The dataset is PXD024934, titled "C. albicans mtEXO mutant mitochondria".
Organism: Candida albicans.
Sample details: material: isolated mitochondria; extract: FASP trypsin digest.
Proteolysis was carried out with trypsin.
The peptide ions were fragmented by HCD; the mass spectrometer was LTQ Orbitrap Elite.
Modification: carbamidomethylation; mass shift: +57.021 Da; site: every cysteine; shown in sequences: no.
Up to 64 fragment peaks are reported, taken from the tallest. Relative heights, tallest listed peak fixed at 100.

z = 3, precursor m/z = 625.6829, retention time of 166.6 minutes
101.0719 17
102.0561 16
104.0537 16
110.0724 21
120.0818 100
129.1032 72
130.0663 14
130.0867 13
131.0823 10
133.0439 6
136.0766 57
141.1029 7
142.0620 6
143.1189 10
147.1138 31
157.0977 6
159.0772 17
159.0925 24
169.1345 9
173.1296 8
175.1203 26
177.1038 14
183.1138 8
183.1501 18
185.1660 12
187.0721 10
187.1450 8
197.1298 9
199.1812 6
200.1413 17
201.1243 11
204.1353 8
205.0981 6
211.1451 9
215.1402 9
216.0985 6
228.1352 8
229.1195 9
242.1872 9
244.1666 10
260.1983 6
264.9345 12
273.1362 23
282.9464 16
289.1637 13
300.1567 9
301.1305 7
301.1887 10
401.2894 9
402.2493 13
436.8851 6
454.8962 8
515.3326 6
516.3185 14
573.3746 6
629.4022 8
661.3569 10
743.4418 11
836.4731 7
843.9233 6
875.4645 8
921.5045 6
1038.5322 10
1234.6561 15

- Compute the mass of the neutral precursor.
  1874.027 Da. Working: subtract the proton mass 1.00728 from the m/z, then multiply by 3.

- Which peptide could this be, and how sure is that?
  NWVIKPVYDMLDILR
Confidence: 0.99

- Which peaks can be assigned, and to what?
  y1 at 175.1203 | y3 at 401.2894 | y4 at 516.3185 | y5 at 629.4022 | y7 at 875.4645 | y8 at 1038.5322 | y10 at 1234.6561 | b2 at 301.1305 | a2 at 273.1362 | M immonium at 104.0537 | Y immonium at 136.0766 | W immonium at 159.0925

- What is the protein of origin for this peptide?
  Nuclear control of ATPase protein 2 (CAALFM_C303510CA, A0A1D8PJP3), residues 432 to 446.

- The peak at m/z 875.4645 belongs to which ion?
  m/z 875.4645 is identified as y7, representing the last 7 residues (DMLDILR), charge 1+.